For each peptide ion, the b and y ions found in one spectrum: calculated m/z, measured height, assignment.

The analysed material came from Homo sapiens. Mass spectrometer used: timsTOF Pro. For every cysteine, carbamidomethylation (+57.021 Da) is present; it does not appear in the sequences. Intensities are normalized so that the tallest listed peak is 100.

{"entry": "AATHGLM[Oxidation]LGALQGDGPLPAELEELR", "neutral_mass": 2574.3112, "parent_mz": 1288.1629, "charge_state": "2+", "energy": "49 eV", "mzs": [546.288, 438.210, 288.203, 811.413, 939.472, 698.329, 417.246, 868.435, 1223.663, 1052.556, 956.505], "intensities": [100, 71, 65, 54, 54, 53, 49, 47, 34, 32, 14], "assignment": ["y4", "b5", "y2", "b8", "b10", "b7", "y3", "b9", "y11", "b11", "y8"]}

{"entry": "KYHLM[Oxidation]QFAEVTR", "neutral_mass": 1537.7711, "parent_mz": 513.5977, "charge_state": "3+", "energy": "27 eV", "mzs": [575.315, 504.278, 429.224, 375.235, 345.176, 705.845, 817.403, 482.739, 722.383, 682.837, 499.242, 689.344, 276.167, 850.442, 964.471, 292.166, 361.695, 518.258, 1110.561, 542.309, 624.314, 1164.551, 409.205], "intensities": [100, 56, 29, 25, 25, 23, 23, 22, 21, 20, 20, 19, 18, 18, 17, 14, 14, 12, 11, 10, 8, 6, 3], "assignment": ["y5", "y4", "b3", "y3", "b5 2+", "y11 2+", "b6", "b7 2+", "y6", "b11 2+", "y8 2+", "b5", "y2", "y7", "b7", "b2", "y6 2+", "b8 2+", "y9", "b4", "y10 2+", "b9", "b6 2+"]}

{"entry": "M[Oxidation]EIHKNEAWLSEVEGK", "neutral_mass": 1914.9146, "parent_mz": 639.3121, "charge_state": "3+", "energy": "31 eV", "mzs": [204.134, 761.404, 695.354, 820.426, 648.320, 969.446, 561.288, 578.266, 678.324, 527.228, 947.483, 333.177, 1261.606, 432.245], "intensities": [100, 94, 82, 66, 62, 59, 58, 54, 50, 47, 39, 28, 25, 12], "assignment": ["y2", "y7", "y12 2+", "y14 2+", "y6", "b8", "y5", "b9 2+", "b11 2+", "b4", "y8", "y3", "y11", "y4"]}

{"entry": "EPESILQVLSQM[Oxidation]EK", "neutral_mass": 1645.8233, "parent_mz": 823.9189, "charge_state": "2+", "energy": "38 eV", "mzs": [751.365, 850.434, 227.103, 551.249, 797.404, 423.191, 638.281, 356.145, 978.492, 1096.589, 1091.577, 896.472, 443.177, 669.345, 1204.661, 1009.556, 1420.735, 1291.693, 556.261], "intensities": [100, 56, 54, 44, 44, 42, 41, 36, 35, 35, 32, 30, 27, 25, 24, 23, 16, 14, 9], "assignment": ["y6", "y7", "b2", "y4", "b7", "y3", "y5", "b3", "y8", "b10", "y9", "b8", "b4", "b6", "y10", "b9", "y12", "y11", "b5"]}

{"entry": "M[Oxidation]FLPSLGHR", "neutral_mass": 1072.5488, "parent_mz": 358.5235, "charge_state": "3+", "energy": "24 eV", "mzs": [569.315, 312.178, 482.283, 666.368, 369.199, 333.688, 408.195, 295.111, 779.452], "intensities": [100, 68, 40, 37, 37, 36, 36, 26, 13], "assignment": ["y5", "y2", "y4", "y6", "y3", "y6 2+", "b3", "b2", "y7"]}

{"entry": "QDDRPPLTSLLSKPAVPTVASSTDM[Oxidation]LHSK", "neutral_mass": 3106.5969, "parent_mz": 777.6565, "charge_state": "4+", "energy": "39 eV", "mzs": [774.923, 959.026, 546.753, 505.749, 847.398, 373.679, 355.167, 467.719, 1010.490, 562.291, 1092.499, 859.975, 618.833, 316.165, 371.204, 515.221, 484.288, 822.410, 596.287, 936.480, 234.145, 1123.574, 631.323, 934.430, 1236.658, 1389.668, 726.396, 1021.462, 993.022, 662.349, 810.441, 1292.615, 746.350, 892.964, 1323.690, 908.502, 695.338, 923.458, 1191.567, 1008.560], "intensities": [100, 79, 75, 68, 67, 66, 62, 61, 60, 59, 58, 57, 55, 53, 53, 53, 52, 51, 47, 47, 45, 42, 39, 39, 39, 39, 38, 37, 34, 33, 31, 31, 24, 22, 21, 20, 12, 12, 12, 11], "assignment": ["b14 2+", "b18 2+", "y10 2+", "b9 2+", "y7", "y6 2+", "b6 2+", "y8 2+", "b9", "b10 2+", "y10", "b16 2+", "b11 2+", "y5 2+", "y3", "b4", "y4", "b7", "y11 2+", "y18 2+", "y2", "b10", "y5", "y8", "b11", "y13", "b13 2+", "y9", "y19 2+", "b12 2+", "b15 2+", "y12", "y6", "y17 2+", "b12", "b17 2+", "y13 2+", "b8", "y11", "b19 2+"]}

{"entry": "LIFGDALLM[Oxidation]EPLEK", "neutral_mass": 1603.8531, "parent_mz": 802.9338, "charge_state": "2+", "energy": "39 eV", "mzs": [486.292, 615.335, 843.497, 875.454, 762.370, 227.175, 988.538, 276.155, 1174.602, 431.265, 389.239, 546.292, 730.413, 1231.624, 1059.575, 1378.692, 990.533, 617.329, 1216.628, 1329.712, 374.244], "intensities": [100, 48, 41, 41, 40, 39, 39, 36, 35, 35, 31, 31, 26, 25, 22, 19, 17, 11, 11, 11, 6], "assignment": ["y4", "y5", "b8", "y7", "y6", "b2", "y8", "y2", "y10", "b4", "y3", "b5", "b7", "y11", "y9", "y12", "b9", "b6", "b11", "b12", "b3"]}

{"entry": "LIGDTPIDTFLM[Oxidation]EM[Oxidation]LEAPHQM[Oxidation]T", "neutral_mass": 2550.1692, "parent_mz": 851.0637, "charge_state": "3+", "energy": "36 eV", "mzs": [350.658, 629.271, 545.239, 399.224, 609.760, 683.278, 1026.460, 1073.551, 926.483, 532.218, 700.308, 829.351, 942.435, 1076.984, 1186.635, 813.354, 710.408, 500.271, 1134.497, 1218.513], "intensities": [100, 80, 73, 70, 61, 60, 50, 45, 39, 36, 35, 34, 33, 29, 29, 25, 24, 22, 10, 9], "assignment": ["y6 2+", "y5", "y9 2+", "b4", "y10 2+", "y11 2+", "y17 2+", "b10", "b9", "y4", "y6", "y7", "y8", "y18 2+", "b11", "y13 2+", "b7", "b5", "y19 2+", "y10"]}

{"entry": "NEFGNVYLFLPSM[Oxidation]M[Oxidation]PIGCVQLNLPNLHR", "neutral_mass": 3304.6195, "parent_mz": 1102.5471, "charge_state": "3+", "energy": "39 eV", "mzs": [661.294, 552.817, 710.878, 937.441, 539.305, 562.226, 1055.024, 1111.566, 1372.708, 1185.100, 1241.642, 1323.174, 488.788, 244.093, 824.357, 448.183, 1531.774, 749.442, 976.569, 1197.594, 1381.679, 636.358, 1084.510, 391.161, 1429.729, 1104.627, 889.464, 1006.497, 863.485], "intensities": [100, 46, 40, 40, 36, 35, 34, 34, 33, 32, 29, 27, 25, 24, 24, 23, 21, 20, 20, 20, 19, 19, 16, 14, 13, 12, 10, 10, 4], "assignment": ["b6", "y9 2+", "y12 2+", "b8", "y4", "b5", "y18 2+", "y19 2+", "y23 2+", "y20 2+", "y21 2+", "y22 2+", "y8 2+", "b2", "b7", "b4", "y26 2+", "y6", "y8", "b10", "b12", "y5", "b9", "b3", "y24 2+", "y9", "y15 2+", "y17 2+", "y7"]}

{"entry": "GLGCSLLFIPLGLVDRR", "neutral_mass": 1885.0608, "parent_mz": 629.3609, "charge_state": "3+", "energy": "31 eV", "mzs": [749.959, 858.485, 331.220, 649.901, 829.974, 388.165, 463.283, 519.825, 593.359, 925.558, 706.443, 1298.794, 446.247, 715.421], "intensities": [100, 83, 79, 60, 43, 42, 41, 39, 37, 36, 30, 20, 18, 18], "assignment": ["y13 2+", "y15 2+", "y2", "y11 2+", "y14 2+", "b4", "y8 2+", "y9 2+", "y10 2+", "y8", "y12 2+", "y11", "y3", "y6"]}

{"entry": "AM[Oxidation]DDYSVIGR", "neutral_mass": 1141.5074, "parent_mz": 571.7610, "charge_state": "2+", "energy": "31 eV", "mzs": [531.325, 694.388, 345.224, 924.442, 444.293, 449.134, 612.197, 699.229, 809.415, 232.140, 798.297, 334.107, 219.080], "intensities": [100, 85, 68, 66, 33, 30, 29, 26, 23, 21, 21, 16, 15], "assignment": ["y5", "y6", "y3", "y8", "y4", "b4", "b5", "b6", "y7", "y2", "b7", "b3", "b2"]}

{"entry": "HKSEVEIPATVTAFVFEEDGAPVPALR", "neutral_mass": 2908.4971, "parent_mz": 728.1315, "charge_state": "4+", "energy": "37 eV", "mzs": [456.293, 652.414, 546.788, 460.745, 577.296, 823.431, 780.473, 412.219, 710.347, 805.433, 326.711, 555.361, 1191.637, 1024.542, 1399.722, 288.203, 895.500, 723.451, 991.521, 596.322], "intensities": [100, 56, 53, 52, 49, 46, 40, 38, 36, 35, 32, 31, 31, 29, 26, 24, 18, 18, 18, 16], "assignment": ["y4", "y6", "b10 2+", "b8 2+", "y11 2+", "b7", "y8", "b7 2+", "b6", "b15 2+", "y6 2+", "y5", "b11", "y10", "y13", "y2", "y9", "y7", "b9", "b11 2+"]}

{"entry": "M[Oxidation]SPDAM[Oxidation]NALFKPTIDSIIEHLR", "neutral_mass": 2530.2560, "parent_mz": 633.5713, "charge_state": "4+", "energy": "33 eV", "mzs": [667.389, 647.362, 554.305, 334.198, 711.409, 548.311, 784.943, 390.740, 934.025, 867.505, 779.270, 447.154, 598.835, 876.403, 1100.575, 850.307, 425.262, 332.127, 1293.716, 434.256, 1196.663, 841.485, 982.532, 1043.062, 1095.616, 491.769, 518.192, 963.391, 1149.102, 1007.543, 288.203, 780.473, 665.227], "intensities": [100, 60, 51, 35, 32, 29, 25, 24, 23, 22, 20, 19, 19, 19, 18, 17, 17, 16, 15, 14, 14, 13, 13, 13, 12, 11, 11, 9, 9, 8, 6, 6, 3], "assignment": ["y5", "y11 2+", "y4", "y5 2+", "y12 2+", "y9 2+", "y13 2+", "y6 2+", "y16 2+", "y7", "b7", "b4", "y10 2+", "b16 2+", "y19 2+", "b8", "y3", "b3", "y11", "y7 2+", "y10", "y14 2+", "y8", "y18 2+", "y9", "y8 2+", "b5", "b9", "y20 2+", "y17 2+", "y2", "y6", "b6"]}

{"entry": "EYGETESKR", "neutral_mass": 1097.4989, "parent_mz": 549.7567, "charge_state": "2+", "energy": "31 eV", "mzs": [806.400, 620.336, 390.246, 350.135, 519.289, 580.225, 749.379], "intensities": [100, 78, 51, 44, 39, 18, 13], "assignment": ["y7", "y5", "y3", "b3", "y4", "b5", "y6"]}